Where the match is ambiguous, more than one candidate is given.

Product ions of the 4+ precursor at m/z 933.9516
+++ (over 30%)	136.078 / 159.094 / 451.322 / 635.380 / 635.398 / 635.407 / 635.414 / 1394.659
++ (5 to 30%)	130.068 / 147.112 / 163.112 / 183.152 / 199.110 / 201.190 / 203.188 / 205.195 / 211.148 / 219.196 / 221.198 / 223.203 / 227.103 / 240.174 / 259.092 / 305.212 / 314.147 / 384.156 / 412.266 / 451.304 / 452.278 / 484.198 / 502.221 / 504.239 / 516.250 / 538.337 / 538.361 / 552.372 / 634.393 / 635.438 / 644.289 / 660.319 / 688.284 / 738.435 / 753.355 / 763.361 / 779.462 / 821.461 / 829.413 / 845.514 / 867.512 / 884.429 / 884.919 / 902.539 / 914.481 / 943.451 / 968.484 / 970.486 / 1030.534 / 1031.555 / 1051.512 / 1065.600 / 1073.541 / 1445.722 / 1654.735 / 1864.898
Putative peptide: FGENTIIANIDTGVWPESTSFDDTGYGPIPSK[+304.2054]
Probability: 60%
Close rivals: anything else (40%)
Neutral mass: 3731.777 Da
Peak assignments:
159.094 → imm W
451.322 → y_1
635.407 → y_3
136.078 → imm Y
305.212 → intact tag
943.451 → b_9-17
1445.722 → b_14
1073.541 → b_10
829.413 → b_8-17
1051.512 → y_17^2

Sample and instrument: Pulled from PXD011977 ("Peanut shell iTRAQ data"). Organism: Arachis hypogaea. Sample details: run type: fraction series; material: shell; extract: high-pH reversed-phase peptide fraction; itraq channels: mixed treatment conditions. Proteins were proteolysed with trypsin. The measurements were made on TripleTOF 5600.